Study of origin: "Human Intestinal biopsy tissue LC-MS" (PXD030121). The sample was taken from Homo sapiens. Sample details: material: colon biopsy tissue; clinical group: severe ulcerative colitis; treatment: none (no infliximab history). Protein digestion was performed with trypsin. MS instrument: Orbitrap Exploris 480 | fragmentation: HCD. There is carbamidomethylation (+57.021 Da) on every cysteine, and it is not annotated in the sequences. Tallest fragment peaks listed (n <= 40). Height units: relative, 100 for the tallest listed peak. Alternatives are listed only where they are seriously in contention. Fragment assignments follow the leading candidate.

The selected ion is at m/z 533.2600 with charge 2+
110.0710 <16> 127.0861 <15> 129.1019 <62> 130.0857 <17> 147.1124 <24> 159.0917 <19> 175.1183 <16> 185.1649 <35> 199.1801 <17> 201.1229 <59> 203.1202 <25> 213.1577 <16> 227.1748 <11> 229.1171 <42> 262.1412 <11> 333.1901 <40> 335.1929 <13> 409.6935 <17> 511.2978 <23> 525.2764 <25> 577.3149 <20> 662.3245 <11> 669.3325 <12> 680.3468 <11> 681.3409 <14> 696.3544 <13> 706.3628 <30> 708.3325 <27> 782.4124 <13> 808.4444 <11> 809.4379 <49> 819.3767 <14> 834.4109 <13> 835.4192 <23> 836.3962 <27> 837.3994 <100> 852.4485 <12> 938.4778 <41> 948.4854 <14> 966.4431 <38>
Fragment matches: {"837.3994": "y7", "129.1019": "y1-H2O", "201.1229": "a2", "229.1171": "b2", "966.4431": "y8", "706.3628": "y6", "147.1124": "y1", "577.3149": "y5", "130.0857": "y1-NH3", "819.3767": "y7-H2O", "335.1929": "y3"}
Potential peptides:
1. VEMEELTSK [99%]
Theoretical neutral mass: 1064.5060 Da
Error: -0.5 ppm
Backbone bonds with an ion: 6 of 8
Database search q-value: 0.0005
From protein: Golgin subfamily A member 4 (GOLGA4, Q13439)
Residues: 1872-1880
Protein's organism: Homo sapiens